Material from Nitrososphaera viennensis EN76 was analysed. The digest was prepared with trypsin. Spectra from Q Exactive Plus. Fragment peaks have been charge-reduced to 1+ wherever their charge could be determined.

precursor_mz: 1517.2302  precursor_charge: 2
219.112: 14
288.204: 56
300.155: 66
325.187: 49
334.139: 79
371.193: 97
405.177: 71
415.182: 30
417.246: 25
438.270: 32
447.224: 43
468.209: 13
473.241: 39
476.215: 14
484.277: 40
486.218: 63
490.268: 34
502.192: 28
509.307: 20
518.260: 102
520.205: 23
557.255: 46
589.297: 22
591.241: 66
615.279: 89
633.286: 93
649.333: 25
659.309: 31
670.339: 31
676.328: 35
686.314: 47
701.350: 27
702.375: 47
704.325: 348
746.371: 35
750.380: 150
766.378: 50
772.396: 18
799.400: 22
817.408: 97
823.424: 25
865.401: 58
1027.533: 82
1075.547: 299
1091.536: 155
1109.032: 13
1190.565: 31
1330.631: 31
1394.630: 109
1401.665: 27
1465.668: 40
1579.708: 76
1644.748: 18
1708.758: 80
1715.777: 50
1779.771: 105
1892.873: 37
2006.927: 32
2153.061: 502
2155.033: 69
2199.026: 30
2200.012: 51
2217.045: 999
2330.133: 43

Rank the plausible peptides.
FADALDAIPLNLAENAGM(ox)DPIDTMTELR (prob. 99%)

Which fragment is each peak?
2217.045 -> y20 | 2153.061 -> y20-CH4SO | 704.325 -> b7 | 1075.547 -> y9 | 750.380 -> y6 | 1394.630 -> y12 | 1779.771 -> y16 | 518.260 -> b5 | 371.193 -> int. ADAL | 817.408 -> b8 | 633.286 -> b6 | 615.279 -> b6-H2O | 1027.533 -> b10 | 1708.758 -> y15 | 334.139 -> b3 | 1579.708 -> y14 | 405.177 -> b4 | 300.155 -> int. DAL | 865.401 -> y7 | 288.204 -> y2 | 2200.012 -> y20-NH3 | 325.187 -> int. PLN | 686.314 -> b7-H2O | 2330.133 -> y21 | 1465.668 -> y13 | 1892.873 -> y17 | 676.328 -> a7 | 490.268 -> a5 | 2006.927 -> y18 | 438.270 -> int. IPLN | 1330.631 -> y12-CH4SO | 659.309 -> int. PIDTMT | 1190.565 -> y10 | 2199.026 -> y20-H2O | 415.182 -> int. DALD | 1401.665 -> y13-CH4SO | 417.246 -> y3 | 649.333 -> y5 | 799.400 -> b8-H2O | 509.307 -> int. PLNLA | 1644.748 -> y15-CH4SO | 219.112 -> b2 | 1109.032 -> y20(2+)

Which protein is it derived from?
Archaeal thermosome (ths5, A0A060HJE7), residues 445 to 472.

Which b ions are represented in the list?
b2, b3, b4, b5, b6, b7, b8 and b10.